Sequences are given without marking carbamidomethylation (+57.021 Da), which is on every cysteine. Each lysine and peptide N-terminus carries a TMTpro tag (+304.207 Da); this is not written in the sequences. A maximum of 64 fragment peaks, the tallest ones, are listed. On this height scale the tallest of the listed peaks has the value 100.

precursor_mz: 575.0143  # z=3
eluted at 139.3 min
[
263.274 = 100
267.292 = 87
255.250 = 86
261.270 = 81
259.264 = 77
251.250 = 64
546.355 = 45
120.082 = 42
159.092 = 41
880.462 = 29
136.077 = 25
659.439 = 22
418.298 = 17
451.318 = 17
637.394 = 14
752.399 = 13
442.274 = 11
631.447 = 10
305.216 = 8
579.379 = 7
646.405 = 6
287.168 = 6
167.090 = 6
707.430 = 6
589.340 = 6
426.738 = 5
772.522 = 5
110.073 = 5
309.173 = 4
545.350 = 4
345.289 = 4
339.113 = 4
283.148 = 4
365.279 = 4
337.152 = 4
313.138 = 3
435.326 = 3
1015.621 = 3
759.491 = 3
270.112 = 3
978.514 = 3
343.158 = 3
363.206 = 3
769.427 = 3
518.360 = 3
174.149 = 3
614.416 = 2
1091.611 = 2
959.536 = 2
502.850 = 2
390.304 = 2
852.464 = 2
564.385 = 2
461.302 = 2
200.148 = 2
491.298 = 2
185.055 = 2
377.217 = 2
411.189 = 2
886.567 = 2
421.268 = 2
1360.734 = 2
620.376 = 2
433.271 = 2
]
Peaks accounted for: y1 +K at 451.318; y2 +W at 637.394; y7²⁺ at 589.340; b1 +L at 418.298; b2 +Q at 546.355; b3 +I at 659.439; b4 +L at 772.522; b5 +N at 886.567; b6 +E at 1015.621; y2-NH3 at 620.376; a1 at 390.304; a2 at 518.360; a3 at 631.447; imm. W at 159.092; cleaved tag at 305.216
Shortlist:
1) LQILNEAWK (0.99)
PTMs: only the fixed ones
Molecular formula: C68[13C]14H133N15[15N]4O20
Precursor mass error: -6.6 ppm
Intensity explained: 21%
Backbone bonds with an ion: 8 of 8
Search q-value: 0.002
Measured neutral mass: 1722.021 Da

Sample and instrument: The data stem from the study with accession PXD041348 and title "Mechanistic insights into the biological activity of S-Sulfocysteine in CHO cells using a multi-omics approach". The sample was prepared from Cricetulus griseus. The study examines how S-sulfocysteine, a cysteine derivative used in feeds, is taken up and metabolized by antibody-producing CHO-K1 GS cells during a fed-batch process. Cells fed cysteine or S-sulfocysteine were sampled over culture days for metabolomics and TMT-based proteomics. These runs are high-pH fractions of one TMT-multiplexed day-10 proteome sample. Recorded for this sample: run type: fraction series; strain: CHO-K1 GS; material: cells; extract: tryptic peptides, high pH reversed-phase fraction; fraction: fraction 4. Enzyme: trypsin. Measured on timsTOF Pro.